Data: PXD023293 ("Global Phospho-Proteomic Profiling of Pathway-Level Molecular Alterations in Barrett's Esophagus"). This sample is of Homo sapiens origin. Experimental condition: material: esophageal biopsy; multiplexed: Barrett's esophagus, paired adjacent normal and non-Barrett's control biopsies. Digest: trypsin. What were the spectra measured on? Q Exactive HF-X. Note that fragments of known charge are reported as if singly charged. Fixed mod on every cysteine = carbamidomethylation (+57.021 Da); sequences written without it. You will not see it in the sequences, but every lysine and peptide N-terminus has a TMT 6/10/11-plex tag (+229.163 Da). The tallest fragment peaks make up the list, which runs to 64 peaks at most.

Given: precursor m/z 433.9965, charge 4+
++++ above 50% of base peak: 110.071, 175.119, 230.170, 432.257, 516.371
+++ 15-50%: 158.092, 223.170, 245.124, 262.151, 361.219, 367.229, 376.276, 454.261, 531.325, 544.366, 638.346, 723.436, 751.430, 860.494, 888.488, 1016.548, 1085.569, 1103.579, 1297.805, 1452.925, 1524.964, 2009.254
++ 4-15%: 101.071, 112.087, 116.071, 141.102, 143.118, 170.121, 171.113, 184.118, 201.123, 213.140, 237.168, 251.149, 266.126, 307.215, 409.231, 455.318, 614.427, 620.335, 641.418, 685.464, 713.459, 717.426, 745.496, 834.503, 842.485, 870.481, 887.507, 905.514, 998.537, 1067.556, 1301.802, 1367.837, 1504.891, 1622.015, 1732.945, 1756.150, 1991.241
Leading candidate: HSPSIHQSVVAVSR
Chance of being right: 0.99
PTMs: only the fixed ones | Elemental formula: C72[13C]4H126N23[15N]O22 | Error: -0.8 ppm | Intensity explained: 63% | Bond coverage: 12 of 13 | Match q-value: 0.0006 | Protein match: Glycogen debranching enzyme (AGL, P35573) | Protein positions: 735-748 | Order not shown by the fragments: P3-S4
Peaks accounted for: 101.071 imm Q | 110.071 imm H | 112.087 imm R-17 | 143.118 internal-VA-28 | 158.092 y1-17 | 171.113 internal-VA | 175.119 y1 | 184.118 b1^2+ | 201.123 internal-SI | 230.170 tag ion | 245.124 y2-17 | 251.149 internal-IH | 262.151 y2 | 266.126 internal-HQ | 361.219 y3 | 367.229 b1 | 432.257 y4 | 454.261 b2 | 531.325 y5 | 620.335 b4-18 | 638.346 b4 | 717.426 y7 | 723.436 a5 | 751.430 b5 | 860.494 a6 | 870.481 b6-18 | 888.488 b6 | 998.537 b7-18 | 1016.548 b7 | 1085.569 b8-18 | 1103.579 b8